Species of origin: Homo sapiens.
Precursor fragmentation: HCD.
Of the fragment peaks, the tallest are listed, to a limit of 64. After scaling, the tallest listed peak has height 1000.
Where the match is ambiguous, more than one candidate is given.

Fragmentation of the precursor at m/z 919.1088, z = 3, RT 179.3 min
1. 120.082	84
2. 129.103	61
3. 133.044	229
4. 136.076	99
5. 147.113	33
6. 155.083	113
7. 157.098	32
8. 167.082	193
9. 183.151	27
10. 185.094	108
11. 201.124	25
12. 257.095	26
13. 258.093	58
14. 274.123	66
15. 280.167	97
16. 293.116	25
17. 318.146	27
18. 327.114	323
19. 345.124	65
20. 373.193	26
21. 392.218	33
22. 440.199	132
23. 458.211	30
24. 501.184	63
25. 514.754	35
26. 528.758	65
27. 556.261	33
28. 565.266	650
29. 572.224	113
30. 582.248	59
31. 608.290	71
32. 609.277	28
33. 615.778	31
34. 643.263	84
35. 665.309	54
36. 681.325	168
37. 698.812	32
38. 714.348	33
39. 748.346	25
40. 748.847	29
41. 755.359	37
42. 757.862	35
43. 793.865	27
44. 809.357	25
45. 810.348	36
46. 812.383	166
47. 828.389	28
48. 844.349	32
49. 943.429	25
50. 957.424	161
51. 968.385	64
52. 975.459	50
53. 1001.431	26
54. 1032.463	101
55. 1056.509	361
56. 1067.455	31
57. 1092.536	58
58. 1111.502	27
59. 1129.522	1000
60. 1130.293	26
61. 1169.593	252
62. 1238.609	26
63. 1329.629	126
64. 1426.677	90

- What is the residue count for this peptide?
  Peptide length = 25 residues.

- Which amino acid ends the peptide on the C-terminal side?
  Lysine [K].

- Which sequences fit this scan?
    LSDEHVFEVIC(+57.02)PSIPGYGFSEASSK (99%)

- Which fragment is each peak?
  1129.522 y11+; 565.266 y11++; 1056.509 b9+; 327.114 C(+57.02)PS-H2O internal; 1169.593 b10+; 133.044 Imm-C(cam); 167.082 PS-H2O internal; 681.325 b6+; 812.383 y8+; 957.424 b8+; 1329.629 b11+; 155.083 PG internal; 185.094 PS internal; 1032.463 y10+; 136.076 Imm-Y; 1426.677 b12+; 120.082 Imm-F; 608.290 y6+; 274.123 IC(+57.02) internal; 345.124 C(+57.02)PS internal; 528.758 b9++; 129.103 y1-H2O+; 582.248 b5+; 258.093 C(+57.02)P internal; 665.309 b11++; 975.459 y9+; 755.359 y7+; 392.218 y4+; 147.113 y1+; 556.261 y11-H2O++; 157.098 PS-CO internal; 458.211 IC(+57.02)PS internal; 748.847 b13-H2O++ iso1; 828.389 b7+; 318.146 PGY internal; 793.865 y15++; 1111.502 y11-H2O+; 373.193 VIC(+57.02) internal; 201.124 b2+; 748.346 b13-H2O++

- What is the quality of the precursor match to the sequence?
  theoretical_mz=919.1022; error=+7.2 ppm.

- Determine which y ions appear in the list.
  y1, y4, y6, y7, y8, y9, y10, y11 and y15.